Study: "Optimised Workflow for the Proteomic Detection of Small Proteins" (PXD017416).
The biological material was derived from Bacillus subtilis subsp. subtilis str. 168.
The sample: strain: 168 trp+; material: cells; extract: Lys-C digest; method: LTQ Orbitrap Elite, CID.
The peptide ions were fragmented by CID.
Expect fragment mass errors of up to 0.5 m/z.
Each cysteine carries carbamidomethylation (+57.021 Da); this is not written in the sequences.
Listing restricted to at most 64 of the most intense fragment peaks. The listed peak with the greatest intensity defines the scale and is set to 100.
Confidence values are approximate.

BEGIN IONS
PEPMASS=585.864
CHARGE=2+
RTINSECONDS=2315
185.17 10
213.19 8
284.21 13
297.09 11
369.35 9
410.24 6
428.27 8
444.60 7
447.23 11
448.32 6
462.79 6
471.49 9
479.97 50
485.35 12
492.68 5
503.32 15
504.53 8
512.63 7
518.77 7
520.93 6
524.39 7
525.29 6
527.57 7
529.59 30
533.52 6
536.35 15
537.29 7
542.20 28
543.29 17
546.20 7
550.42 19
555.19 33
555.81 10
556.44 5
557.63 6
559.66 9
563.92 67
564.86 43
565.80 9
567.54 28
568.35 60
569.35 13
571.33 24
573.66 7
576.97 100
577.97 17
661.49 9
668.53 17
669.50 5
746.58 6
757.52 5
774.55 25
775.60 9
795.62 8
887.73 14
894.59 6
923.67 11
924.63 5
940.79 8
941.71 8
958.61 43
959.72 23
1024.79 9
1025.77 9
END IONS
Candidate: IVAILREQTK [0.99]
Chemical formula: C52H95N15O15
Monoisotopic mass: 1169.7132 Da
Share of listed intensity explained: 38%
Backbone bonds with an ion: 8 of 9
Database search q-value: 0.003
Source protein: SPbeta prophage-derived uncharacterized protein YokE (yokE, O32002)
Location: 151-160
Order taken from the database: R6-E7
Fragment ions:
185.17 → a2
213.19 → b2
284.21 → b3
369.35 → a4
444.60 → y7^2
479.97 → y8^2
529.59 → y9^2
576.97 → parent-H2O^2
661.49 → y5
757.52 → y6-NH3
774.55 → y6
775.60 → y6 isotope
795.62 → b7
887.73 → y7
923.67 → b8
924.63 → b8 isotope
958.61 → y8
959.72 → y8 isotope
1024.79 → b9